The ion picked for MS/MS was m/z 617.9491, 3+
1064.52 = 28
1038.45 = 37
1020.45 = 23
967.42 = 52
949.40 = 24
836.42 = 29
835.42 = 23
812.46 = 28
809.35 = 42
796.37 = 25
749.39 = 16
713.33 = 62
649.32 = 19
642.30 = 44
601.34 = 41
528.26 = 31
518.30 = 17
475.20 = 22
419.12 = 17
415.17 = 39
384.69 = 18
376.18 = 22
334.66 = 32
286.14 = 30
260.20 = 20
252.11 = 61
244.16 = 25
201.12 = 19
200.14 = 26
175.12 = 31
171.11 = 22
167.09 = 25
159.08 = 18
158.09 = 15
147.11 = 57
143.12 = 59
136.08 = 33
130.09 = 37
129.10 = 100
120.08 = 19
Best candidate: [+57.0215]-GHYLNATAGTC[+57.0215]EEMIK 0.30; alternatively [+57.0215]-GHYLNATAGTC[+57.0215]EEMLK 0.30; alternatively GH[+57.0215]YLNATAGTC[+57.0215]EEMIK 0.10; alternatively another sequence or form 0.30
Neutral mass: 1850.825 Da
Labelled peaks under the best match: y1-H2O 129.10 | b6 713.33 | b2 252.11 | y1 147.11 | y8 967.42 | b5 642.30 | y6 809.35 | b3 415.17 | y1-NH3 130.09 | y9 1038.45 | Imm-Y 136.08 | b4 528.26 | b7-H2O 796.37 | y8-H2O 949.40 | y9-H2O 1020.45 | y8-H2O++ 475.20 | y2 260.20 | y5 649.32 | internal-GT 159.08 | internal-C[+57.0215]EE 419.12

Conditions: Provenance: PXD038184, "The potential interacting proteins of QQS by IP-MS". The sample was sourced from Arabidopsis thaliana. The sample: material: anthers; time: flower stage 12-15; extract: immunoprecipitate. Protein digestion was performed with trypsin. Acquired on LTQ with HCD.